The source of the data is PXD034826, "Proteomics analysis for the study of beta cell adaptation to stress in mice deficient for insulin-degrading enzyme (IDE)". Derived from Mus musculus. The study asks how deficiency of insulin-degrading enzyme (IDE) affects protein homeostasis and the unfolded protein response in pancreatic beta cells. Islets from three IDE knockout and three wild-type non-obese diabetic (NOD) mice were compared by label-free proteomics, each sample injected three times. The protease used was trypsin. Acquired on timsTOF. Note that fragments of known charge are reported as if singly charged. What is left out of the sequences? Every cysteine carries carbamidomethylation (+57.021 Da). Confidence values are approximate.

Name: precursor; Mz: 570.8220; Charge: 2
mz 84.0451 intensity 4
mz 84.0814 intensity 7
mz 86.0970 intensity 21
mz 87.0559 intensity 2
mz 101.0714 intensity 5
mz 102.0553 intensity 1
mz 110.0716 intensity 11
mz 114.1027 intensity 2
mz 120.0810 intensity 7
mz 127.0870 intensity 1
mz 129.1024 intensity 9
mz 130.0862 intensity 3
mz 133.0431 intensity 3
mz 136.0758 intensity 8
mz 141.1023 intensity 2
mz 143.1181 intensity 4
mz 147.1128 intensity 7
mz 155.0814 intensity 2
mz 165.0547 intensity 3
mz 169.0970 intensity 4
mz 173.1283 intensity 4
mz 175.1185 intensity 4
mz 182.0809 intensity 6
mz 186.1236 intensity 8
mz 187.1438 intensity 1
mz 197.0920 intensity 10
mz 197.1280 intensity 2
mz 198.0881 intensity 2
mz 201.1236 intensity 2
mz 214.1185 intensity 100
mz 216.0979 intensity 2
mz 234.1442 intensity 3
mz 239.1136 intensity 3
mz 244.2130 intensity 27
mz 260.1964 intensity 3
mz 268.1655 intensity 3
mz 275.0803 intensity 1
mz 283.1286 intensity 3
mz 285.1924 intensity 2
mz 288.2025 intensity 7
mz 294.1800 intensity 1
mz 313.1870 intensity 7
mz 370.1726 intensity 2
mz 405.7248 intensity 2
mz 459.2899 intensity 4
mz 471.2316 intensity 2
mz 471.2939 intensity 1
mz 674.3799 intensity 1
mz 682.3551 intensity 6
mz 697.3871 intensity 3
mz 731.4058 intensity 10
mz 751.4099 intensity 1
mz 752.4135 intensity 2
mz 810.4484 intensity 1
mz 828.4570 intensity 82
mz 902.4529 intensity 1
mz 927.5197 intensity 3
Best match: VNVPGSQAQLK
Confidence: very high
PTMs: none
Elemental formula: C49H85N15O16
Calculated monoisotopic mass: 1139.6299 Da
Share of listed intensity explained: 72%
Bonds covered: 8 of 10
Taxon: Mus musculus
Measured neutral mass: 1139.629 Da
Residues the ladder does not order: V1-N2, A8-Q9
Fragment ions: 84.05 imm(Q-NH3), 84.08 imm(K-NH3), 86.10 imm(L/I), 87.06 imm(N), 101.07 imm(Q), 127.09 internal PG-CO, 129.10 y1-H2O, 130.09 y1-NH3, 147.11 y1, 155.08 internal PG, 186.12 a2, 197.09 b2-NH3, 197.13 internal VP, 198.09 internal SQ-H2O, 214.12 b2, 216.10 internal SQ, 260.20 y2, 285.19 a3, 294.18 y5++, 313.19 b3, 370.17 internal PGSQ, 405.72 y8-H2O++, 459.29 y4, 674.38 y6, 682.36 b7, 731.41 y7, 810.45 y8-H2O, 828.46 y8, 927.52 y9